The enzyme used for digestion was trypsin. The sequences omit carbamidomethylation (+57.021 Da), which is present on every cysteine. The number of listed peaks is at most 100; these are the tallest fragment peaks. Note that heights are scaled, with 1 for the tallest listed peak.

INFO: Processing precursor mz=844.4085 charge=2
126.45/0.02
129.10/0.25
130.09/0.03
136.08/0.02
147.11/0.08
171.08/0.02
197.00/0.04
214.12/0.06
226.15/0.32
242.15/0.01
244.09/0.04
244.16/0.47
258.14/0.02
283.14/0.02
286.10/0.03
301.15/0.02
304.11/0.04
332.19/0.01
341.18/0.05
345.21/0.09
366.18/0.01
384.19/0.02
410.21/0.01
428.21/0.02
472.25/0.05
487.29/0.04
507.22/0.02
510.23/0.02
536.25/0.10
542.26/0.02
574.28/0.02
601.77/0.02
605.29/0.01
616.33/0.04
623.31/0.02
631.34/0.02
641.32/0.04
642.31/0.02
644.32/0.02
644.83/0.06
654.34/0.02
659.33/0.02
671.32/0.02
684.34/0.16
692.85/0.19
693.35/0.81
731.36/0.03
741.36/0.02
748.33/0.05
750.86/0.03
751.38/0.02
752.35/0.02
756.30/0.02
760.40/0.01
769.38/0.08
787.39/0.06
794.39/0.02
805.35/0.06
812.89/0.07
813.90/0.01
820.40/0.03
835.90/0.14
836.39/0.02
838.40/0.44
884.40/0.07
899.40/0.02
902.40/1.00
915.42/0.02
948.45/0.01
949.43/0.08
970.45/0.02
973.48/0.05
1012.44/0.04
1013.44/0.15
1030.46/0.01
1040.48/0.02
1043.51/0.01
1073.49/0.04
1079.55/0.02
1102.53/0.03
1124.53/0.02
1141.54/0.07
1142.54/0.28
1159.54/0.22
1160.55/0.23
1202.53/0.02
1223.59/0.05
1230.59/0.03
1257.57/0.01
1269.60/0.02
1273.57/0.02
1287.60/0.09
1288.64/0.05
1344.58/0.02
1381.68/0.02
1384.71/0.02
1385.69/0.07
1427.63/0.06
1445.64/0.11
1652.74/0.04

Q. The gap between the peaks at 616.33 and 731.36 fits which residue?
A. The gap comes to 115.03. The residue that fits is aspartate (D), residue mass 115.03.

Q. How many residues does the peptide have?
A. The peptide is 16 residues long.

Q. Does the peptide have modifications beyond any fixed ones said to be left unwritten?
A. No modifications to list.

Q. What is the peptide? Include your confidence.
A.
* TSDPKGEELDEAATPK - 0.99

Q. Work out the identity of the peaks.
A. 147.11 y1 +K | 244.16 y2 +P | 345.21 y3 +T | 487.29 y5 +AA | 616.33 y6 +E | 731.36 y7 +D | 973.48 y9 +EL | 1102.53 y10 +E | 1159.54 y11 +G | 644.32 y12^2 +K | 692.85 y13^2 +P | 304.11 b3 +TSD | 129.10 y1-H2O | 130.09 y1-NH3 | 226.15 y2-H2O | 1141.54 y11-H2O | 684.34 y13-NH3^2 | 741.36 y14-H2O^2 | 171.08 b2-H2O | 286.10 b3-H2O | 835.90 parent-NH3^2 | 341.18 internal DPK | 428.21 internal SDPK | 654.34 internal PKGEEL | 1160.55 y11 13C

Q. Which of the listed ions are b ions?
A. b3.